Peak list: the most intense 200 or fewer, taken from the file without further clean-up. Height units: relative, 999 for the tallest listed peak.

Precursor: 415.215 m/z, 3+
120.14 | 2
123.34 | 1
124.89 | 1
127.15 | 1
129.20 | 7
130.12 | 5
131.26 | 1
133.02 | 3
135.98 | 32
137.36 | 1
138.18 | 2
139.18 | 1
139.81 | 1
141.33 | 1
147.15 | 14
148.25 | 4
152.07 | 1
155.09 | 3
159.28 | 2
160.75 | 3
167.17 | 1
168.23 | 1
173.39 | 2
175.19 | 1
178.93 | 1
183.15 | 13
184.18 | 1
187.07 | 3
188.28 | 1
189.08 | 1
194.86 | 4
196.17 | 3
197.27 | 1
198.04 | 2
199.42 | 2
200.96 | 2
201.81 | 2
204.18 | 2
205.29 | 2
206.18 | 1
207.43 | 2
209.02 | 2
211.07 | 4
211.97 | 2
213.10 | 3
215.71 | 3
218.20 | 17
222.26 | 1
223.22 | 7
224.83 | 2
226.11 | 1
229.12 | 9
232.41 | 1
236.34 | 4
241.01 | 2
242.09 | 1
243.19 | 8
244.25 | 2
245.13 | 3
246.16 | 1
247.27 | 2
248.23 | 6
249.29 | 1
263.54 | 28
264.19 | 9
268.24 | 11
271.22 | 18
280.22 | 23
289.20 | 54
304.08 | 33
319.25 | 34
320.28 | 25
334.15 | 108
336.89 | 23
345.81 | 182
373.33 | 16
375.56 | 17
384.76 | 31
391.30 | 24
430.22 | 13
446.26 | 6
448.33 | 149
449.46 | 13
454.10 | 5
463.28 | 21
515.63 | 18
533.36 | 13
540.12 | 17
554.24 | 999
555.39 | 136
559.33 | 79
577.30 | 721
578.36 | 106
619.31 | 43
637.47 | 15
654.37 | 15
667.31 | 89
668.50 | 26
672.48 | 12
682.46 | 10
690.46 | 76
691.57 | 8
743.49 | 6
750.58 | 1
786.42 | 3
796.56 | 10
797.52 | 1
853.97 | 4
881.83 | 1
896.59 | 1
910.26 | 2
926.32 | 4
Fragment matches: {"319.25": "y(3)", "448.33": "y(4)", "577.30": "y(5)", "289.20": "y(5)^2+", "690.46": "y(6)", "345.81": "y(6)^2+", "304.08": "b(2)", "391.30": "b(3)", "554.24": "b(4)", "667.31": "b(5)", "334.15": "b(5)^2+", "463.28": "b(7)^2+", "559.33": "y(5)-H2O", "280.22": "y(5)-H2O^2+", "336.89": "y(6)-H2O^2+", "135.98": "immonium Y", "449.46": "y(4) iso1", "555.39": "b(4) iso1", "578.36": "y(5) iso1", "668.50": "b(5) iso1", "691.57": "y(6) iso1"}
ID: RFSYIEETAK (very high)
Modified residues: none; Share of listed intensity explained: 85%; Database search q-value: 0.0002; Species: Bacillus subtilis

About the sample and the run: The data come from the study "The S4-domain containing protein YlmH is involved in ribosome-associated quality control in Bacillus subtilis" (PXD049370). Species of origin: Bacillus subtilis subsp. subtilis str. 168. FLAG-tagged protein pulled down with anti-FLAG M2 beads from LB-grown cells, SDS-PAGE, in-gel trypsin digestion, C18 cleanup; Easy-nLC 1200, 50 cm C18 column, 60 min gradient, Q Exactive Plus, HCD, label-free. Conditions of this sample: strain: 168; material: cells; medium: LB; extract: anti-FLAG affinity pull-down, in-gel tryptic digest. Proteolytic enzyme: trypsin. These spectra were measured on Q Exactive Plus. Fragment masses are of low resolution, good to about 0.5 m/z.